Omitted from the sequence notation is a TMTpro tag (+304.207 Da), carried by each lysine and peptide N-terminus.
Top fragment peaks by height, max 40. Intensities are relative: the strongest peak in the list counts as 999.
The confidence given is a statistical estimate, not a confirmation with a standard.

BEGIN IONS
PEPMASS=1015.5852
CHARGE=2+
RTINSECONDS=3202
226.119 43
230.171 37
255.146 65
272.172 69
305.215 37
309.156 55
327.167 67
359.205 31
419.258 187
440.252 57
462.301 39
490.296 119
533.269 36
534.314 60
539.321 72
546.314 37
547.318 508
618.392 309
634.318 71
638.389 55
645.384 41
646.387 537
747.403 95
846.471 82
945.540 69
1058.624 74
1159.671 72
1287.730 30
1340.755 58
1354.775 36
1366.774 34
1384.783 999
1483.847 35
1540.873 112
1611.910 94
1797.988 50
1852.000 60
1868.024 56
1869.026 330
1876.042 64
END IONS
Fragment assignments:
m/z 272.172: y2 +PR
m/z 359.205: y3 +S
m/z 533.269: y5 +SS
m/z 634.318: y6 +T
m/z 747.403: y7 +I
m/z 846.471: y8 +V
m/z 945.540: y9 +V
m/z 1058.624: y10 +L
m/z 1159.671: y11 +T
m/z 1287.730: y12 +Q
m/z 1384.783: y13 +P
m/z 1483.847: y14 +V
m/z 1540.873: y15 +G
m/z 1611.910: y16 +A
m/z 419.258: b1 +N
m/z 490.296: b2 +A
m/z 547.318: b3 +G
m/z 646.387: b4 +V
m/z 255.146: y2-NH3
m/z 1366.774: y13-H2O
m/z 462.301: a2
m/z 618.392: a4
m/z 226.119: internal PQ
m/z 309.156: internal PQT-H2O
m/z 327.167: internal PQT
m/z 440.252: internal PQTL
m/z 539.321: internal PQTLV
m/z 638.389: internal PQTLVV
m/z 305.215: cleaved tag
Assignment: NAGVPQTLVVITSSSPR 99%
Modified residues: only the fixed ones
Chemical formula: C82[13C]7H153N23[15N]2O28
Theoretical neutral mass: 2029.1492 Da
Mass error: +3.3 ppm
Protein match: Collagen alpha-5(VI) chain (Col6a5, A6H584)
Residues: 1136-1152
Species: Mus musculus
Neutral mass: 2029.156 Da

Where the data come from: The sample was prepared from Mus musculus. Sample details: run type: fraction series; material: white adipose tissue; fraction: basic pH reverse phase fraction 40. The peptides result from digestion with trypsin. Data were collected with HCD fragmentation on Q Exactive HF.